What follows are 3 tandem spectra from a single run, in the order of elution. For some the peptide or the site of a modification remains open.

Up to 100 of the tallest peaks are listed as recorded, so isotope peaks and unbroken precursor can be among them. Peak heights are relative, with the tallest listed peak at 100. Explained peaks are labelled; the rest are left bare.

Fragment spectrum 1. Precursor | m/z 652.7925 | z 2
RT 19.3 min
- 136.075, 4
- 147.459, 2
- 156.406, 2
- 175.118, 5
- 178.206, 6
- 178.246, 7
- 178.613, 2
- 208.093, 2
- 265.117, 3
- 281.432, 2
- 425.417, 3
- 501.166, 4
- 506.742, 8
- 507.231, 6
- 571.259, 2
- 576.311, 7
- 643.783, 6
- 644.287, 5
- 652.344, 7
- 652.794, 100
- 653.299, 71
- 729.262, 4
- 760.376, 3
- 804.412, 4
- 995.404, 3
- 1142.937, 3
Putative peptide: unidentified

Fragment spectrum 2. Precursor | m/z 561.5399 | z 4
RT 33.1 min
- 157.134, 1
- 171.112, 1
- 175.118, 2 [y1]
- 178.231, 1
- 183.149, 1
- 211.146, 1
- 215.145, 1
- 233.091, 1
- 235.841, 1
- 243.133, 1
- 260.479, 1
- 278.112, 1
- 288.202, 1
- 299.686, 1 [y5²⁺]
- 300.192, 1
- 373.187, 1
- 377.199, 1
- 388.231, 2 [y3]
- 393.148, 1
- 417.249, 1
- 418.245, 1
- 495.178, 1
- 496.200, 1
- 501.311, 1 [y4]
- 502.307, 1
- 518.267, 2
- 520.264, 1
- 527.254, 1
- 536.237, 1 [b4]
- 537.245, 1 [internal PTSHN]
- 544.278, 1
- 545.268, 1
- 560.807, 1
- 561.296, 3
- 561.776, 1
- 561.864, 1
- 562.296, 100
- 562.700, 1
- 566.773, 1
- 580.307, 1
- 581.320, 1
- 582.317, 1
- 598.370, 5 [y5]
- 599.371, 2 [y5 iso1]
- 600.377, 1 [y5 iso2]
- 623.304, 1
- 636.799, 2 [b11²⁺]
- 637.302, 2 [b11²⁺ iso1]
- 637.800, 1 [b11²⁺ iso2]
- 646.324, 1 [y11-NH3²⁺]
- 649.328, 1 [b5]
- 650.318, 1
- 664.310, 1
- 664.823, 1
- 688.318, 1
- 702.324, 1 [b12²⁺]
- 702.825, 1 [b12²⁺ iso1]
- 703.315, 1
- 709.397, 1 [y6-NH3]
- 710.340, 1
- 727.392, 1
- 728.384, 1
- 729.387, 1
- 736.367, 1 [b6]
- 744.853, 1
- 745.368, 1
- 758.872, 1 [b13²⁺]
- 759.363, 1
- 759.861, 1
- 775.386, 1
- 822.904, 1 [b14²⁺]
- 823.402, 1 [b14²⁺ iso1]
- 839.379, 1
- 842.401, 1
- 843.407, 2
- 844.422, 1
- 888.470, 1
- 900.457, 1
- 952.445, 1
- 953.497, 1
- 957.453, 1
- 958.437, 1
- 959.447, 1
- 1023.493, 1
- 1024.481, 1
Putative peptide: KYEDISPTSHNMLQPLVNR with an M+1 precursor
Chance of being right: 0.99
Chemical formula: C97H156N28O31S
Cleavages seen: 10 of 18

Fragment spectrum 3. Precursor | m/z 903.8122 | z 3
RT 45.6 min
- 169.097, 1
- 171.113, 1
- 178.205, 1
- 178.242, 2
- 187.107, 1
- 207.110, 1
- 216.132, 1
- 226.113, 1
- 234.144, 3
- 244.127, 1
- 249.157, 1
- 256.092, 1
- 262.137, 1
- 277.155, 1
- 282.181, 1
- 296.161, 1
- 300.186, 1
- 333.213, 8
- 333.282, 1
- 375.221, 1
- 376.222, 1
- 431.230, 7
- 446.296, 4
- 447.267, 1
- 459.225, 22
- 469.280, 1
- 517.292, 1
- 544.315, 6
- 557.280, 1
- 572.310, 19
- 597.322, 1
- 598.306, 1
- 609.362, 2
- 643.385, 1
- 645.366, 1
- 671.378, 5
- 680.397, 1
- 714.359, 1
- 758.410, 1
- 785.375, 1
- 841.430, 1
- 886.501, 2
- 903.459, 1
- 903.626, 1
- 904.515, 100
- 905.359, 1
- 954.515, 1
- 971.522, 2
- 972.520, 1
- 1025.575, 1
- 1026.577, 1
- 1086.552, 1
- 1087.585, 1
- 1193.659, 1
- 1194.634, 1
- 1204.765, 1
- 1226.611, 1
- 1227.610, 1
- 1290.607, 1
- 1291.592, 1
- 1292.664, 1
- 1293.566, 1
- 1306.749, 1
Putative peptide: no confident match

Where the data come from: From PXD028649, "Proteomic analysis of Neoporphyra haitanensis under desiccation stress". Species: Pyropia haitanensis. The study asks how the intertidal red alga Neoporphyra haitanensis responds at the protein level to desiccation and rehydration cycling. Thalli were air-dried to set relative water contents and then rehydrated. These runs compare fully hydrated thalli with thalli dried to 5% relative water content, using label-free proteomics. Digestion protease: trypsin. MS instrument: Orbitrap Fusion Lumos | fragmentation: HCD.